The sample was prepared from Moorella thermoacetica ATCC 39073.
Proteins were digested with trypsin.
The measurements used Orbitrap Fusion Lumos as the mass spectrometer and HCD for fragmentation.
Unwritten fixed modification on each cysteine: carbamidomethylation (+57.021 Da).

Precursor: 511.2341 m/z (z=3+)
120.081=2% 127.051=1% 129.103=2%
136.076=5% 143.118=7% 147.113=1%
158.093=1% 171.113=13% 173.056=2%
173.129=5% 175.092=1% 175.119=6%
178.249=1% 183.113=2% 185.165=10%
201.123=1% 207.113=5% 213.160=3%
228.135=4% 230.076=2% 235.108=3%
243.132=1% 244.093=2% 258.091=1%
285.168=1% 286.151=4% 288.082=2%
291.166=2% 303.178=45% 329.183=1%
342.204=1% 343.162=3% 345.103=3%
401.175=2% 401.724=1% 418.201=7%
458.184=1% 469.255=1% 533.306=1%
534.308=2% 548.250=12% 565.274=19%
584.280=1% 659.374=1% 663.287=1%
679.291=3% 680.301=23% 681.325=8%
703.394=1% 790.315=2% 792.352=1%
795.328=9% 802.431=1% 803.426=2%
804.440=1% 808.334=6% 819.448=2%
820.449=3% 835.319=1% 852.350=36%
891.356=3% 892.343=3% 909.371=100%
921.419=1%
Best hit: AYMAGDIEPN[+0.9840]GGAHK
Confidence: fair, 65%
Also possible: -
Neutral mass: 1530.680 Da
Fragment assignments: y1-H2O = 129.10; immonium Y = 136.08; y1 = 147.11; a2 = 207.11; b2 = 235.11; y5 = 469.26; y11²⁺ = 548.25; y6 = 584.28; y7 = 681.33; y8-H2O = 792.35